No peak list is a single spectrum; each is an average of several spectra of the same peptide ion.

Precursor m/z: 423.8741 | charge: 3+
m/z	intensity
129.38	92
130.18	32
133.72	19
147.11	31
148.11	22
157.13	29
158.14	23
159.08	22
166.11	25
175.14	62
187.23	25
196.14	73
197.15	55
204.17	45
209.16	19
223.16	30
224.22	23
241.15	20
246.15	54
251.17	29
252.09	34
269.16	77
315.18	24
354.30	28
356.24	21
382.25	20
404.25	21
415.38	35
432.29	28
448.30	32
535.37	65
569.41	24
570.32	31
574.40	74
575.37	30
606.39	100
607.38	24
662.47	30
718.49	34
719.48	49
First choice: MHLTSMHVEGK 0.99
Chemical formula: C53H88N16O16S2
Calculated monoisotopic mass: 1268.6006 Da
Bonds covered: 7 of 10
Residues the ladder does not order: M1-H2, T4-S5, V8-E9
Marked peaks: 147.11 (y1); 204.17 (y2); 432.29 (y4); 569.41 (y5); 269.16 (b2); 382.25 (b3); 570.32 (b5); 356.24 (b9^3); 187.23 (y2-NH3); 315.18 (y3-H2O); 251.17 (b2-H2O); 241.15 (a2); 354.30 (a3)

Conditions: In terms of species, the sample is from Zea mays. The experiment used HCD for fragmentation. Low-resolution MS/MS; allow 0.5 m/z on fragment masses.